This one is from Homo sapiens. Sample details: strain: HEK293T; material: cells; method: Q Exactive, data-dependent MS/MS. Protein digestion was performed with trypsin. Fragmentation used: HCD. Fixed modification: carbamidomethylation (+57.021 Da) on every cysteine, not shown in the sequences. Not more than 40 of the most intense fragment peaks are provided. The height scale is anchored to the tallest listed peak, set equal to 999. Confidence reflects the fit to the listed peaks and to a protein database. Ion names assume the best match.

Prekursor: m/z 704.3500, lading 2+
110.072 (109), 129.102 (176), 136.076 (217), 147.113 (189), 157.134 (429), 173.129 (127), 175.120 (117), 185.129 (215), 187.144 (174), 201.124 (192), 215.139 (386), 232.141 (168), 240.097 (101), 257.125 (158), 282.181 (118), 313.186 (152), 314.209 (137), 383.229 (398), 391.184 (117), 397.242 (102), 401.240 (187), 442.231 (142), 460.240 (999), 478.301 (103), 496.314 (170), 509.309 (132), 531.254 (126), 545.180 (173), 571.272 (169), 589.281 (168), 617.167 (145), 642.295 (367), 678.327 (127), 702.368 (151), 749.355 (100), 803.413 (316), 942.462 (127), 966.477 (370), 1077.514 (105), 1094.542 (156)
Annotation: 129.102 [y_1-H2O], 136.076 [Imm-Y], 147.113 [y_1], 157.134 [a_2], 185.129 [b_2], 187.144 [TL-CO internal], 215.139 [TL internal], 257.125 [QQ internal], 313.186 [b_3], 442.231 [y_4-H2O], 460.240 [y_4], 571.272 [y_5-H2O], 589.281 [y_5], 702.368 [y_6], 803.413 [y_7], 966.477 [y_8], 1077.514 [y_9-NH3], 1094.542 [y_9]
Best candidate: ALQQYTLEPSEK selected as M+1, possible, 40% / ALQ[+0.9840]QYTLEPSEK, unlikely, 25% / ALQQ[+0.9840]YTLEPSEK, unlikely, 20%
From protein: Coatomer subunit gamma-1 (COPG1, Q9Y678)
Residues: 561-572
Protein's organism: Homo sapiens
Precursor neutral mass: 1406.685 Da (M+1 peak)